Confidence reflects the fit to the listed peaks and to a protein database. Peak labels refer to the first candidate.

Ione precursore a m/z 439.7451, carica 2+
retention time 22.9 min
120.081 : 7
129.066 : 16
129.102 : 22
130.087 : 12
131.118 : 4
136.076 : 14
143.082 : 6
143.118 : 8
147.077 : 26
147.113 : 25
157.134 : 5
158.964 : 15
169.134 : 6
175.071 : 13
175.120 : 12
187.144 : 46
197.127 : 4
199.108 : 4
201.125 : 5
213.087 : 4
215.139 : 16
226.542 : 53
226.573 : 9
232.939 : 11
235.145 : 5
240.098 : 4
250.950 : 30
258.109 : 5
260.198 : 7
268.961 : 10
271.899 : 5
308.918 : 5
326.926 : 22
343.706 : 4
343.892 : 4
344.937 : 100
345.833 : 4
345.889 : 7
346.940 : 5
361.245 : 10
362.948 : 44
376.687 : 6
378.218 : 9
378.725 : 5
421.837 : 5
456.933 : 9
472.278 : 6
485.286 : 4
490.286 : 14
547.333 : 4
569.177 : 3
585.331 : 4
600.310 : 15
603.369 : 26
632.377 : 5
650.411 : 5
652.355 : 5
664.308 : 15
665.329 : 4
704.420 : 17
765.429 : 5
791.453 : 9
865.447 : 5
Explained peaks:
129.102 y1-H2O
130.087 y1-NH3
147.077 a2
147.113 y1
175.071 b2
258.109 b3-H2O
260.198 y2
343.706 y6-H2O++
361.245 y3
472.278 y4-H2O
490.286 y4
603.369 y5
704.420 y6
791.453 y7
Rank 1: SSTLETLK
Confidence: 0.99
PTMs: none
Elemental formula: C37H67N9O15
Calculated mass: 877.4757 Da
Precursor error: -0.0 ppm
Bonds covered: 7 of 7
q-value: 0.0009
Source protein: PPM-type phosphatase domain-containing protein (FOMPIDRAFT_1167964, S8DXY5)
Neutral mass: 877.476 Da

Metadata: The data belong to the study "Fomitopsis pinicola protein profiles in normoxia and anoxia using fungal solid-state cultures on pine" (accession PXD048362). Sample from Fomitopsis pinicola. The proteins had been digested by trypsin. Data acquired on Orbitrap Exploris 480.